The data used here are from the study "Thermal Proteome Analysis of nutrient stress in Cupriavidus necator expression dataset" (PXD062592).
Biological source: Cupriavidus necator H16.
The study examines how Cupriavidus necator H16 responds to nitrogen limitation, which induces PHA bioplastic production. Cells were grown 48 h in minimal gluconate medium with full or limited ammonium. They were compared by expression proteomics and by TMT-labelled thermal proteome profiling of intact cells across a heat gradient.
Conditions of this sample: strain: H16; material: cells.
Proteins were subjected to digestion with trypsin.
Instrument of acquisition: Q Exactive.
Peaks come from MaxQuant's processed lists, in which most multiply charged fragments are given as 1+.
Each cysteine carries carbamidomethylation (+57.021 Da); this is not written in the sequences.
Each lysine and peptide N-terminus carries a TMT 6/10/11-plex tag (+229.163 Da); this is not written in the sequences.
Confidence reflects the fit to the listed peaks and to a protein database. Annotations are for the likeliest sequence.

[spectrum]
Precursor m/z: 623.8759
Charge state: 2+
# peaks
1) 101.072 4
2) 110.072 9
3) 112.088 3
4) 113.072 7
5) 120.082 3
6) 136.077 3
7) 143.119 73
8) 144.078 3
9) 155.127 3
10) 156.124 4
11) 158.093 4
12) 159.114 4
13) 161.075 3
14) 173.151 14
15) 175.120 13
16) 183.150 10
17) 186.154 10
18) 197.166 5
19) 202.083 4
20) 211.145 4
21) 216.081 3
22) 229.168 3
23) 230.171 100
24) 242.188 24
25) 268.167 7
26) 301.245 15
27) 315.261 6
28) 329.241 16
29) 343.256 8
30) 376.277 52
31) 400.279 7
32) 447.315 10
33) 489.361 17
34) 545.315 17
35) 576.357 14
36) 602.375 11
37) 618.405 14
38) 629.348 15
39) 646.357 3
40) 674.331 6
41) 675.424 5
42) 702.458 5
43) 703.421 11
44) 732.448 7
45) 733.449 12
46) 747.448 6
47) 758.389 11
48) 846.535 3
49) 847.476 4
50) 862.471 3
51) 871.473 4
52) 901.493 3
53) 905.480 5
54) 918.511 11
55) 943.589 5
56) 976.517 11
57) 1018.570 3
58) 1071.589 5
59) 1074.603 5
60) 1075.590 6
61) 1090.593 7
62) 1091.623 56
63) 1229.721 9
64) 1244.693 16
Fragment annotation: 376.277 (y1 +K); 489.361 (y2 +I); 618.405 (y3 +E); 847.476 (y5 +ND); 918.511 (y6 +A); 329.241 (b1 +V); 400.279 (b2 +A); 629.348 (b4 +ND); 758.389 (b5 +E); 871.473 (b6 +I); 901.493 (y6-NH3); 301.245 (a1); 230.171 (intact tag)
Interpretation: VANDEIK
Assignment confidence: 98%
Modified residues: only the fixed ones
Elemental formula: C49[13C]8H97N11[15N]2O17
Calculated monoisotopic mass: 1245.7334 Da
Error: +3.0 ppm
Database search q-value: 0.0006
Measured neutral mass: 1245.737 Da